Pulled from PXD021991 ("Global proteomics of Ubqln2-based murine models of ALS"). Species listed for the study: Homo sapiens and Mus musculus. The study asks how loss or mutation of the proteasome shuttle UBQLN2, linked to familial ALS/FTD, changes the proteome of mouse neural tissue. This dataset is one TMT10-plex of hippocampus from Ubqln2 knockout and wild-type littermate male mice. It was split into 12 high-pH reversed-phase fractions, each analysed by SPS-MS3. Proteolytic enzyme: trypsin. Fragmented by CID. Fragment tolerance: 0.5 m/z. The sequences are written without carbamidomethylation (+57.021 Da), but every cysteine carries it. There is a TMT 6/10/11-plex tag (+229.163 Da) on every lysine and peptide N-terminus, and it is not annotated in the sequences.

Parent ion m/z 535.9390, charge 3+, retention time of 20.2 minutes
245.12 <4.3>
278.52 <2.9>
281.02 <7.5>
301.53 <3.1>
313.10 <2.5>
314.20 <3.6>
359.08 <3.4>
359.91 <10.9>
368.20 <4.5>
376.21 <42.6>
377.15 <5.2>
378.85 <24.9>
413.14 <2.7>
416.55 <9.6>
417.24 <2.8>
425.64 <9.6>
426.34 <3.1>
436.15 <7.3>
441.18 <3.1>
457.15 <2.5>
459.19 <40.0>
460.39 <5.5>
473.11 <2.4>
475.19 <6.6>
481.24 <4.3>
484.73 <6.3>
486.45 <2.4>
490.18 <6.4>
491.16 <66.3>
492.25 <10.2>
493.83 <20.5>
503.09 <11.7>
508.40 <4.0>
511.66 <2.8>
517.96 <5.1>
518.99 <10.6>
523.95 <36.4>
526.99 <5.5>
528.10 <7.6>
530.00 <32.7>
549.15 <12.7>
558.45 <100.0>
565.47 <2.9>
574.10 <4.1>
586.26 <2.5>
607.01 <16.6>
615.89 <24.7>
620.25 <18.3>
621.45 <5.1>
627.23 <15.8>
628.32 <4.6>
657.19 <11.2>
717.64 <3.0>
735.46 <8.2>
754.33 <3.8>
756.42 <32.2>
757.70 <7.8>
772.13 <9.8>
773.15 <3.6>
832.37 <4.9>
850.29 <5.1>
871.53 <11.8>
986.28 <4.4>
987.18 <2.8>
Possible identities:
* GATPAEDDEDK	very high, 99%
Elemental formula: C61[13C]8H110N14[15N]2O27
Intensity explained: 71%
Protein match: Elongation factor 1-delta (Eef1d, P57776)
Residues: 145-155
Neutral mass: 1604.795 Da
Peaks accounted for: 314.20 is b5²⁺, 376.21 is y1, 377.15 is y1 isotope, 378.85 is b6²⁺, 416.55 is y5-H2O²⁺, 425.64 is y5²⁺, 441.18 is b3-H2O, 459.19 is b3, 490.18 is y6²⁺, 491.16 is y2, 492.25 is y2 isotope, 493.83 is b8²⁺, 530.00 is precursor-H2O³⁺, 549.15 is b9-H2O²⁺, 558.45 is b9²⁺, 607.01 is b10-H2O²⁺, 615.89 is b10²⁺ or y9-H2O²⁺, 620.25 is y3, 621.45 is y3 isotope, 627.23 is b5, 628.32 is b5 isotope, 735.46 is y4, 756.42 is b6, 850.29 is y5, 871.53 is b7, 986.28 is b8, 987.18 is b8 isotope